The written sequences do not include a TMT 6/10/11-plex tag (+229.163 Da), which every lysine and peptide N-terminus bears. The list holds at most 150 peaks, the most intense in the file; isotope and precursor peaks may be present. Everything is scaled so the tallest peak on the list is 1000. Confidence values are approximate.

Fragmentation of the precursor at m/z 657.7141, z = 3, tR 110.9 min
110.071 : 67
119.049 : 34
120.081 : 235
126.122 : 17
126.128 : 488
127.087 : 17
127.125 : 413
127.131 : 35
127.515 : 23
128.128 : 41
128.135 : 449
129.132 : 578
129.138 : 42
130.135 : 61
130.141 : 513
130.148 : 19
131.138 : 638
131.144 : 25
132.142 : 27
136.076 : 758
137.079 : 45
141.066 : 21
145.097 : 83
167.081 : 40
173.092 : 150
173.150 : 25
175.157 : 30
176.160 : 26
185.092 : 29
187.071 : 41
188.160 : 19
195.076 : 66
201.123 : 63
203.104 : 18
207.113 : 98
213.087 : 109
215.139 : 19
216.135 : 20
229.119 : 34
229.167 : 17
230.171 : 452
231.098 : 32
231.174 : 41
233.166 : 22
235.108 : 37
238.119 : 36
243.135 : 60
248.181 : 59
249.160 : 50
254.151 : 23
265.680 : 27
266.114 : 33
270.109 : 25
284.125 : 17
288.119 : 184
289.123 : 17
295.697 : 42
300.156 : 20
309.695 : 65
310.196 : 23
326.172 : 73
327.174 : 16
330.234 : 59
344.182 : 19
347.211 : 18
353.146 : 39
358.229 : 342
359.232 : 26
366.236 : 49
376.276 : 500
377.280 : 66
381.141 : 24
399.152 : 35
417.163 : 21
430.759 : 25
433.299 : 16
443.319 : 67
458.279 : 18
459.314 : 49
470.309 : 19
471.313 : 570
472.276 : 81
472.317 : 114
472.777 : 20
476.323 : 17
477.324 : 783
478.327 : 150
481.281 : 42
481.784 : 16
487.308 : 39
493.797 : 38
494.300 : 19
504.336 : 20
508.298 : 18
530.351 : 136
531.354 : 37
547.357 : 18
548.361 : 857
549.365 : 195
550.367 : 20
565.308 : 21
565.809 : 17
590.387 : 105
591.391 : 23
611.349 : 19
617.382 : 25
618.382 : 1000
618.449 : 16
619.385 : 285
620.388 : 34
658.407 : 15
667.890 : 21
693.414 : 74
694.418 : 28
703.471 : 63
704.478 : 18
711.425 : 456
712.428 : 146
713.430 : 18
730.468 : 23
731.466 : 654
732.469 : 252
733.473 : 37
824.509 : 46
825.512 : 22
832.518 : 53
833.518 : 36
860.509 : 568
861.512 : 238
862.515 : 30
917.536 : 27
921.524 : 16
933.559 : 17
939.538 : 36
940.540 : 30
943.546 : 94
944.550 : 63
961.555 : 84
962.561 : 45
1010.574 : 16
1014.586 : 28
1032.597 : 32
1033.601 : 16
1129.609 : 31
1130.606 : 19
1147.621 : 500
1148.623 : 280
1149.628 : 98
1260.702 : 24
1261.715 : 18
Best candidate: QLFLETADLYATK (99%)
Mods: only the fixed ones | Formula: C86[13C]8H149N17[15N]2O26 | Monoisotopic mass: 1970.1130 Da | Precursor error: +3.8 ppm | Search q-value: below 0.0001 | From protein: Golgi pH regulator A (GPR89A, B7ZAQ6) | Location: 260-272 | Order not shown by the fragments: none
Matched peaks:
ion	m/z
y1	376.28
y2	477.32
y3	548.36
y4	711.43
y5	824.51
y6	939.54
y7	1010.57
b1	358.23
b2	471.31
b3	618.38
b4	731.47
b5	860.51
b6	961.56
b7	1032.60
b8	1147.62
b9	1260.70
y2-H2O	459.31
y3-H2O	530.35
y3-H2O 2+	265.68
y4-H2O	693.41
y4-H2O 2+	347.21
y6-H2O	921.52
b6-H2O	943.55
b7-H2O	1014.59
b8-H2O	1129.61
a1	330.23
a2	443.32
a3	590.39
a4	703.47
a5	832.52
a6	933.56
internal TA-CO	145.10
internal TA	173.09
internal AD	187.07
internal DL-CO	201.12
internal ET-CO	203.10
internal YA-CO	207.11
internal ET-H2O	213.09
internal LE-CO	215.14
internal DL	229.12
internal ET	231.10
internal YA	235.11
internal LE	243.14
internal TAD-H2O	270.11
internal TAD	288.12
internal ADL	300.16
internal LET-H2O	326.17
internal LET	344.18
internal ETAD	417.16
imm. F	120.08
imm. Y	136.08
whole tag	230.17
reporter	126.12
reporter	126.13
reporter	127.13
reporter	127.13
reporter	128.13
reporter	128.14
reporter	129.13
reporter	129.14
reporter	130.14
reporter	130.14
reporter	130.15
reporter	131.14
reporter	131.14
reporter isotope	132.14
imm. Y isotope	137.08
whole tag isotope	231.17
internal TAD isotope	289.12
internal LET-H2O isotope	327.17
b1 isotope	359.23
y1 isotope	377.28
b2 isotope	472.32
y2 isotope	478.33
y3-H2O isotope	531.35
y3 isotope	549.37
y3 2nd isotope	550.37
a3 isotope	591.39
b3 isotope	619.39
b3 2nd isotope	620.39
y4-H2O isotope	694.42
a4 isotope	704.48
y4 isotope	712.43
y4 2nd isotope	713.43
b4 isotope	732.47
b4 2nd isotope	733.47
y5 isotope	825.51
a5 isotope	833.52
b5 isotope	861.51
b5 2nd isotope	862.52
y6 isotope	940.54
b6-H2O isotope	944.55
b6 isotope	962.56
b7 isotope	1033.60
b8-H2O isotope	1130.61
b8 isotope	1148.62
b8 2nd isotope	1149.63
b9 isotope	1261.72

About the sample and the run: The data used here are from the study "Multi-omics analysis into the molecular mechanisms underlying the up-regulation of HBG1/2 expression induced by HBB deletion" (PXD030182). Sample source (organism): Homo sapiens. Recorded for this sample: strain: HUDEP2; material: cells; mixed conditions: wild type and HBB knockout. The peptides result from digestion with trypsin. MS/MS on LTQ Orbitrap, fragmentation by HCD.